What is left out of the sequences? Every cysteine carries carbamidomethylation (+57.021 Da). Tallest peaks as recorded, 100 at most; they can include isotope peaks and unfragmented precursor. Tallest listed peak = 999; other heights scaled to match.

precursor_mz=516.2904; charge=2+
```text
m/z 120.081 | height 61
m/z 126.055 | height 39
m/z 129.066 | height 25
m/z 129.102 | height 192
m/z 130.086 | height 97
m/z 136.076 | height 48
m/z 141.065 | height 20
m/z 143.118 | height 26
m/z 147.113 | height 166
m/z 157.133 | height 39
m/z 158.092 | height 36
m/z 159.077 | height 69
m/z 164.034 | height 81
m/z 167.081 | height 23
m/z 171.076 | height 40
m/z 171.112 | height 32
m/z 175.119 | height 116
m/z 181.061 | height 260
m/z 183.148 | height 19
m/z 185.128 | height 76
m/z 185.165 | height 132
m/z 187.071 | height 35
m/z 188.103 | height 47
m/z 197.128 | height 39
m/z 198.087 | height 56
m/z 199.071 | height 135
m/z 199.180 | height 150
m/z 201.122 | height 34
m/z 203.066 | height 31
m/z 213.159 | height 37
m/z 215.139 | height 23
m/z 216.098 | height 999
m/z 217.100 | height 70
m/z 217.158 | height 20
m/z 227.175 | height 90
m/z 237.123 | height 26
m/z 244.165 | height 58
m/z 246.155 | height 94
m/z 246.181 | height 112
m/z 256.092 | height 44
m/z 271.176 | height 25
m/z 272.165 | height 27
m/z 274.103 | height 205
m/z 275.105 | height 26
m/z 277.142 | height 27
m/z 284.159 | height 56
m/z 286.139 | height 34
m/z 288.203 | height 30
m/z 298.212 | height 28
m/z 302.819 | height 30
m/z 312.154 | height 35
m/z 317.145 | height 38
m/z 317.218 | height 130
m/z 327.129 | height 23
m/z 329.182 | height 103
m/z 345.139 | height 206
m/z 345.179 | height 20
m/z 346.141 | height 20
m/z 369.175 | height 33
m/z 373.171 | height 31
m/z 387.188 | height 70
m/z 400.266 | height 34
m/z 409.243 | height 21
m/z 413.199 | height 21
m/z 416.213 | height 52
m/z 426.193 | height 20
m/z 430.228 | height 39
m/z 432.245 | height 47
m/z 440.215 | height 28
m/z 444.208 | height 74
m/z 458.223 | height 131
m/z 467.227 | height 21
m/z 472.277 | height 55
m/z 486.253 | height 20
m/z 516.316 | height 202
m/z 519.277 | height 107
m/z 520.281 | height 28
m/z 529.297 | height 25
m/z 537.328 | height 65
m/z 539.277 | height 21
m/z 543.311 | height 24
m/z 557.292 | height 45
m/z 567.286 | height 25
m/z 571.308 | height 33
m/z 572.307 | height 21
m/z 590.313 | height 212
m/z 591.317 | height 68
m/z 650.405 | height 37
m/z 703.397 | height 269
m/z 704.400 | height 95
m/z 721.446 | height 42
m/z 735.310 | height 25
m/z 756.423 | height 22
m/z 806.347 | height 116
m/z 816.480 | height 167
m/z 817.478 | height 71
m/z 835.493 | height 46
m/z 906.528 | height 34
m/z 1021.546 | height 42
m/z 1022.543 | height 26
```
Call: SQILASDAVK, probability 99%
PTMs: none
Elemental formula: C44H78N12O16
Precursor error: +0.4 ppm
Share of listed intensity explained: 53%
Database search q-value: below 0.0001
Source protein: Phospholipid-binding lipoprotein (PMI3689, B4EXN9)
Position in protein: 135-144
Precursor neutral mass: 1030.566 Da
Stretches of unproven order: S1-Q2
Explained peaks:
216.098: b2
703.397: y7
590.313: y6
345.139: internal-ASDA
274.103: internal-ASD
129.102: y1-H2O
816.480: y8
147.113: y1
199.071: b2-NH3
317.218: y3
246.181: y2
519.277: y5
329.182: b3
130.086: y1-NH3
704.400: y7 isotope
817.478: y8 isotope
217.100: b2 isotope
387.188: internal-LASD
591.317: y6 isotope
198.087: b2-H2O
432.245: y4
188.103: a2
256.092: internal-ASD-H2O
312.154: b3-NH3
286.139: internal-DAV
373.171: internal-SDAV
520.281: y5 isotope
298.212: internal-ILA
275.105: internal-ASD isotope
346.141: internal-ASDA isotope
Probably mixed in: VLTGGVDANALHRPK [z=3] - b2 213.159, y2 244.165, y3 400.266, y4 537.328, y5 650.405, y6 721.446, y7 835.493, y8 906.528, y9 1021.546

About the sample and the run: The study's record names Candida albicans and Proteus mirabilis HI4320. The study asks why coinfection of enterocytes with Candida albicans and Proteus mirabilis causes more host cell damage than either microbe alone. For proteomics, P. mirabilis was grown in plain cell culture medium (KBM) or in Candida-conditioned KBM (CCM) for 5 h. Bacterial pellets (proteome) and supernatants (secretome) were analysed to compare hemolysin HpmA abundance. Proteolytic enzyme: trypsin. Mass spectrometer used: Q Exactive HF.